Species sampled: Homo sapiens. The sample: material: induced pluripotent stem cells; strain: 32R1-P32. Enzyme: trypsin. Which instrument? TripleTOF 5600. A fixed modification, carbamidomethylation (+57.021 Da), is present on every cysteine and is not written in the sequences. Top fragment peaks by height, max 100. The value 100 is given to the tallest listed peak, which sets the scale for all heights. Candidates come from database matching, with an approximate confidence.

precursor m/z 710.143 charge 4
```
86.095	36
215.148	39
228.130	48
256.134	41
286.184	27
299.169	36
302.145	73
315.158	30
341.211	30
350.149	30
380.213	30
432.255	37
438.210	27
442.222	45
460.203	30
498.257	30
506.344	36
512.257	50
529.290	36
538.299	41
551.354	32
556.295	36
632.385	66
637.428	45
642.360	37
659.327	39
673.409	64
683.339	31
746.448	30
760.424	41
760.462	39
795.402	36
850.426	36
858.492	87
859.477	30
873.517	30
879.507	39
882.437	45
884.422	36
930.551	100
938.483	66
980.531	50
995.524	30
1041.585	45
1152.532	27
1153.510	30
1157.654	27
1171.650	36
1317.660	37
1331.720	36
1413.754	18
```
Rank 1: LHPSSSLCLALTLLSSVQGLQSISGLR
Conf.: 90%
Mods: only the fixed ones; Chemical formula: C123H213N35O39S; Monoisotopic mass: 2836.5481 Da; Intensity explained: 24%; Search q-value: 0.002; From protein: Trafficking protein particle complex subunit 13 (TRAPPC13, A5PLN9); Location: 362-388; Organism: Homo sapiens; Precursor neutral mass: 2836.543 Da; Stretches of unproven order: L1-L9, A10-L14, V17-Q18, S22-I23, S24-R27
Peak identities: 432.26: y4, 632.39: y6 +SI, 760.42: y7 +Q, 873.52: y8 +L, 930.55: y9 +G, 1157.65: y11 +VQ, 1331.72: y13 +SS, 498.26: b9++, 1041.59: y10-NH3, 299.17: QGL internal, 86.10: immonium L/I